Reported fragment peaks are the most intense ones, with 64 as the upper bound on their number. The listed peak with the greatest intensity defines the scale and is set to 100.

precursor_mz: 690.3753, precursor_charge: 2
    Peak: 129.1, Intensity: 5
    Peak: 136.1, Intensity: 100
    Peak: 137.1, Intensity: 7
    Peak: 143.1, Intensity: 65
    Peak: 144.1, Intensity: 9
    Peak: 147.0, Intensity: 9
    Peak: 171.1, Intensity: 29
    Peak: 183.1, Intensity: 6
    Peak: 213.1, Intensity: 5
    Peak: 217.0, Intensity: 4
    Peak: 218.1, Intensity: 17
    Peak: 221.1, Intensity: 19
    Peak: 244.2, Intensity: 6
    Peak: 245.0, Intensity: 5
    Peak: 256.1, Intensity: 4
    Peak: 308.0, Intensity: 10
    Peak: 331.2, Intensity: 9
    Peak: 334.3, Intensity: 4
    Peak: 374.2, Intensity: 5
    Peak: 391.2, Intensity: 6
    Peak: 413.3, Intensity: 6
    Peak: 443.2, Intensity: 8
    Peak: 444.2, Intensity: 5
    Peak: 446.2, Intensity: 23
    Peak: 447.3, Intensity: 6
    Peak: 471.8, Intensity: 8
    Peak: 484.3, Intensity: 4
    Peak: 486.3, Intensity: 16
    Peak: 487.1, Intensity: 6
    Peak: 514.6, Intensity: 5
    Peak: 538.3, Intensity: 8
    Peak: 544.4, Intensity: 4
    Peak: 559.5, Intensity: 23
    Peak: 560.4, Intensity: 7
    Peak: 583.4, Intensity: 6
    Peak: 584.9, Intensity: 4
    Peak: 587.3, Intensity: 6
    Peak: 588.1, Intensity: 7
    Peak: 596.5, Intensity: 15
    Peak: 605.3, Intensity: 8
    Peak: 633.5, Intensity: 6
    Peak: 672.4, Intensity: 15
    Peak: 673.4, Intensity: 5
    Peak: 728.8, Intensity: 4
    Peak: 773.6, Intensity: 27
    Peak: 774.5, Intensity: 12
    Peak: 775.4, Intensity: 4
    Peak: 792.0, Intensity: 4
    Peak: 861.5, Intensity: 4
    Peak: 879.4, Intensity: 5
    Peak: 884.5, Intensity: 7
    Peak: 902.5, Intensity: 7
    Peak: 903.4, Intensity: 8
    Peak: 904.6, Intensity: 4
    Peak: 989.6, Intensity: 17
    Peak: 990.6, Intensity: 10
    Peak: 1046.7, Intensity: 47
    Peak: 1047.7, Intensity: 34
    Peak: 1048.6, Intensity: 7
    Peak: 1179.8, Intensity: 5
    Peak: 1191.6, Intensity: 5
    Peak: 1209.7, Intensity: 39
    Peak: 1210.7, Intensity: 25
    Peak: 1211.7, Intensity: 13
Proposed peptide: AVYGSETLLDIAK
How sure: high
Modifications: none | Theoretical neutral mass: 1378.7344 Da | Mass error: +1.2 ppm | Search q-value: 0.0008 | From protein: 3-dehydroquinate dehydratase (aroQ, B8I3C9) | Residues: 21-33 | Organism: Ruminiclostridium cellulolyticum
Labelled peaks: y1 (147.0), y2 (218.1), y3 (331.2), y4 (446.2), y5 (559.5), y6 (672.4), y7 (773.6), y8 (902.5), y9 (989.6), y10 (1046.7), y11 (1209.7), y11++ (605.3), b2 (171.1), b3 (334.3), b4 (391.2), y1-H2O (129.1), y8-H2O (884.5), y9-H2O++ (486.3), y11-H2O (1191.6), y11-H2O++ (596.5), b4-NH3 (374.2), a2 (143.1), imm. Y (136.1), y4 13C (447.3), y5 13C (560.4), y6 13C (673.4), y7 13C (774.5), y9 13C (990.6), y10 13C (1047.7), y11 13C (1210.7)

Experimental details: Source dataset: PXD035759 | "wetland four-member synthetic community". Recorded for this sample: organism: Ruminiclostridium cellulolyticum + Desulfovibrio vulgaris + Methanospirillum hungatei + Methanosaeta concilii; strain: H10 + Hildenborough + JF-1 + GP6; material: cells (quad-culture cell pellet); medium: modified VM medium with 10 g/L cellulose. Enzyme: trypsin. Instrument: LTQ Orbitrap Elite; fragmentation: HCD. Fragment tolerance: 0.5 m/z.